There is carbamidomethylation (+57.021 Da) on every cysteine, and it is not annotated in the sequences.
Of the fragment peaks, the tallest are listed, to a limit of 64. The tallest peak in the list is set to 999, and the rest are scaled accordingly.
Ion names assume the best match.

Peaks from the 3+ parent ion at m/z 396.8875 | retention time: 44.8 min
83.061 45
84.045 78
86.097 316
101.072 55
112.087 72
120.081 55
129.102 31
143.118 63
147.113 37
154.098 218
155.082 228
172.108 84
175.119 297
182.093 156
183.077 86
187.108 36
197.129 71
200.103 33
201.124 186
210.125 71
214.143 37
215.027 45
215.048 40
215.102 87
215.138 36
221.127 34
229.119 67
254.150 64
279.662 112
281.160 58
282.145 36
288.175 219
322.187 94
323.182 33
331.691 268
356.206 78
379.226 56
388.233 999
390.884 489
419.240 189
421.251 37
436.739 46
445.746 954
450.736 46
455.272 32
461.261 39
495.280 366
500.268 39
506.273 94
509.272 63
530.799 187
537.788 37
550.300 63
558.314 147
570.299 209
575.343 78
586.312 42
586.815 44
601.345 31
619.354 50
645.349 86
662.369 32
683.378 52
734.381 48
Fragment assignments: 175.119 (y1+), 575.343 (y4+), 288.175 (y4++), 662.369 (y5+), 331.691 (y5++), 388.233 (y6++), 445.746 (y7++), 495.280 (y8++), 530.799 (y9++), 200.103 (b2+), 461.261 (y3-NH3+), 558.314 (y4-NH3+), 279.662 (y4-NH3++), 645.349 (y5-NH3+), 379.226 (y6-H2O++), 436.739 (y7-H2O++), 182.093 (b2-H2O+), 183.077 (b2-NH3+), 281.160 (b3-H2O+), 282.145 (b3-NH3+), 509.272 (b5-H2O+), 101.072 (a1+), 172.108 (a2+), 390.884 (prec-H2O+++), 187.108 (int. VD-CO), 201.124 (int. LS), 215.102 (int. VD), 229.119 (int. DL), 84.045 (immonium Q-NH3), 86.097 (immonium L/I), 112.087 (immonium R-NH3), 120.081 (immonium F)
Assignment: QAVDLSPFRR
Confidence: 99%
Chemical formula: C52H85N17O15 | Theoretical neutral mass: 1187.6411 Da | Precursor error: -0.4 ppm | Matched intensity: 72% | Cleavages seen: 7 of 9 | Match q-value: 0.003 | Protein: Small ribosomal subunit protein uS7 domain-containing protein (Esi_0046_0090, D7G1X8) | Organism: Ectocarpus siliculosus | Observed mass: 1187.641 Da

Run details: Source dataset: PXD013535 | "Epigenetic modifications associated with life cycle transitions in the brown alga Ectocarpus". In terms of species, the sample is from Ectocarpus siliculosus. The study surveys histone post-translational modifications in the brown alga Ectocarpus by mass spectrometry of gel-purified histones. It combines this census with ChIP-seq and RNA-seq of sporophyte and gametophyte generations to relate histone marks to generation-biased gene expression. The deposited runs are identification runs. Conditions of this sample: strain: Ec32; material: histones from isolated nuclei; extract: acid-extracted histones, SDS-PAGE gel band, protease digest. Proteins were proteolysed with trypsin. The mass spectrometer used was Q Exactive HF-X, with HCD as the fragmentation method.